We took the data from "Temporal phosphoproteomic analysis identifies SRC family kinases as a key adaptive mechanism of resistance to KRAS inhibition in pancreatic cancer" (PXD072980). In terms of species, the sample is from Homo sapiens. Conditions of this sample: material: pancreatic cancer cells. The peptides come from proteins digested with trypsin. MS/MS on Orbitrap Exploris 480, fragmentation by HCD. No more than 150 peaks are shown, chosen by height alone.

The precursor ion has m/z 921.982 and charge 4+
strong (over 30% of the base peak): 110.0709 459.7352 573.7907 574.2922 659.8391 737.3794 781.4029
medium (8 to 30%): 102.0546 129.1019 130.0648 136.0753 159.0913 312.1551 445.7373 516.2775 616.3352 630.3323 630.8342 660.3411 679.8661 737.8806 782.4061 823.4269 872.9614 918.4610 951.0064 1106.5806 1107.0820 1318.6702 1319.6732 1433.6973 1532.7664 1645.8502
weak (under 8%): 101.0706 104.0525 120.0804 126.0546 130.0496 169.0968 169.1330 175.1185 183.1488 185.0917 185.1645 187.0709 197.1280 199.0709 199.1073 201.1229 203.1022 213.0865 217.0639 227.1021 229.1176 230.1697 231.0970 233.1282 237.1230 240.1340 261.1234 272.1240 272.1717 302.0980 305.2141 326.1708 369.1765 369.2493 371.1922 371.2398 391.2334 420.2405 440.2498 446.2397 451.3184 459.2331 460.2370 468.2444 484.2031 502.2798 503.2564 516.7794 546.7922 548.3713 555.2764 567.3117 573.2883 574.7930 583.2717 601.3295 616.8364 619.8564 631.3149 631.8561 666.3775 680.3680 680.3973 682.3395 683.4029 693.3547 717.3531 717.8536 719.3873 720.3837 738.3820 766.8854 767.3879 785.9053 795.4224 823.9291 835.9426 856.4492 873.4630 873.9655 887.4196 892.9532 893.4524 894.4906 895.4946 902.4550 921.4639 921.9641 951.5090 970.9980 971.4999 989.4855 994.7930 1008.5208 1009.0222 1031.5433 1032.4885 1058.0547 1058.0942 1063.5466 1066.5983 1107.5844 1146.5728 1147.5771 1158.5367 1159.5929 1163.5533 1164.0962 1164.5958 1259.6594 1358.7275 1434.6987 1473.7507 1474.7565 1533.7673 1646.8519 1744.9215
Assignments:
* 175.1185 = y1 +R
* 546.7922 = y5++
* 1318.6702 = y7 +PE
* 659.8391 = y7++
* 1433.6973 = y8 +D
* 717.3531 = y8++
* 1532.7664 = y9 +V
* 766.8854 = y9++
* 1645.8502 = y10 +L
* 823.4269 = y10++
* 1744.9215 = y11 +V
* 872.9614 = y11++
* 951.0064 = y13++ +GV
* 1008.5208 = y14++ +D
* 1058.0547 = y15++ +V
* 1106.5806 = y16++ +P
* 1164.0962 = y17++ +D
* 420.2405 = b1 +[TMTpro]-D
* 567.3117 = b2 +F
* 666.3775 = b3 +V
* 781.4029 = b4 +D
* 918.4610 = b5 +H
* 459.7352 = b5++
* 1031.5433 = b6 +I
* 516.2775 = b6++
* 1146.5728 = b7 +D
* 573.7907 = b7++
* 1259.6594 = b8 +L
* 630.3323 = b8++
* 1358.7275 = b9 +V
* 679.8661 = b9++
* 1473.7507 = b10 +D
* 737.3794 = b10++
* 785.9053 = b11++ +P
* 892.9532 = b13++ +VD
* 970.9980 = b15++ +GV
* 169.1330 = int PV-CO
* 185.0917 = int DP-CO
* 197.1280 = int PV
* 199.1073 = int PE-CO
* 201.1229 = int ID-CO
* 213.0865 = int DP
* 227.1021 = int PE
* 229.1176 = int ID
* 272.1240 = int VDG
* 312.1551 = int VDP
* 369.1765 = int PVDG
* 369.2493 = int GVVL
* 371.1922 = int VDGV
* 468.2444 = int PVDGV
* 102.0546 = Imm-E
* 110.0709 = Imm-H
* 120.0804 = Imm-F
* 136.0753 = Imm-Y
* 305.2141 = whole tag
* 460.2370 = b5++ M+1
* 516.7794 = b6++ M+1
* 574.2922 = b7++ M+1
* 574.7930 = b7++ M+2
* 630.8342 = b8++ M+1
* 660.3411 = y7++ M+1
* 680.3680 = b9++ M+1
* 717.8536 = y8++ M+1
* 737.8806 = b10++ M+1
* 738.3820 = b10++ M+2
* 782.4061 = b4 M+1
* 823.9291 = y10++ M+1
* 873.4630 = y11++ M+1
* 873.9655 = y11++ M+2
* 893.4524 = b13++ M+1
* 951.5090 = y13++ M+1
* 971.4999 = b15++ M+1
* 1009.0222 = y14++ M+1
* 1107.0820 = y16++ M+1
* 1107.5844 = y16++ M+2
* 1147.5771 = b7 M+1
* 1164.5958 = y17++ M+1
* 1319.6732 = y7 M+1
* 1434.6987 = y8 M+1
* 1474.7565 = b10 M+1
* 1533.7673 = y9 M+1
* 1646.8519 = y10 M+1
Peptide call: [TMTpro]-DFVDHIDLVDPVDGVVLVDPEY[Phospho]LK[TMTpro]ER
Conf.: 0.99
Mods: a TMTpro tag on the N-terminus, phosphorylation on Y22 and a TMTpro tag on K24
Elemental formula: C152[13C]14H261N34[15N]4O53P
Calculated monoisotopic mass: 3683.8985 Da
Matched intensity: 75%
Cleavages seen: 20 of 25
Source protein: Beta-arrestin-1 (ARRB1, P49407)
Position in protein: 26-51
Taxon: Homo sapiens
Order taken from the database: G14-V15, P20-E21, Y22-E25